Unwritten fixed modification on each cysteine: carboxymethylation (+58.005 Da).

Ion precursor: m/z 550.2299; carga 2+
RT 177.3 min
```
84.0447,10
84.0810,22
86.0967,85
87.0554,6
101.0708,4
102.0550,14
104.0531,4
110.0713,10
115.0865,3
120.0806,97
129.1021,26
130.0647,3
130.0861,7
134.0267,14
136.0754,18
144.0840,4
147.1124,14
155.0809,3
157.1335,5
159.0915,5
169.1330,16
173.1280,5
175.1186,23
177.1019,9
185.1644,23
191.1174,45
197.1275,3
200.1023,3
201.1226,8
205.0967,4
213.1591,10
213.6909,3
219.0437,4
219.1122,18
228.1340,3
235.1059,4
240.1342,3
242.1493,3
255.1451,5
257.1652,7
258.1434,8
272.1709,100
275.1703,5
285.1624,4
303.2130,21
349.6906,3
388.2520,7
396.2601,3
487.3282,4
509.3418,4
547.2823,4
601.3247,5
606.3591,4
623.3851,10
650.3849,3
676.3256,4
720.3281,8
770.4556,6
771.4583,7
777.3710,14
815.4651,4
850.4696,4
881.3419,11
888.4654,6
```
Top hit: AFCGFEDPR
Probability correct: 99%
Runners-up: none
Modifications: only the fixed ones
Elemental formula: C48H66N12O16S
Calculated mass: 1098.4440 Da
Mass error: +1.1 ppm
Bonds covered: 4 of 8
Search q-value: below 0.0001
Assigned peaks: 272.1709 -> y_2, 120.0806 -> imm(F), 191.1174 -> a_2, 175.1186 -> y_1, 219.1122 -> b_2, 102.0550 -> imm(E), 881.3419 -> y_7, 84.0447 -> imm(E-H2O), 720.3281 -> y_6, 255.1451 -> y_2-NH3

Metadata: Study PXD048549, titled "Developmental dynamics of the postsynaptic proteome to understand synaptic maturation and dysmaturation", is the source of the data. The study's record names Callithrix jacchus and Mus musculus. Sample details: health: normal; time: adult; extract: postsynaptic density fraction. The protein sample was treated with trypsin for digestion. Spectra were recorded on Q Exactive HF-X using HCD fragmentation.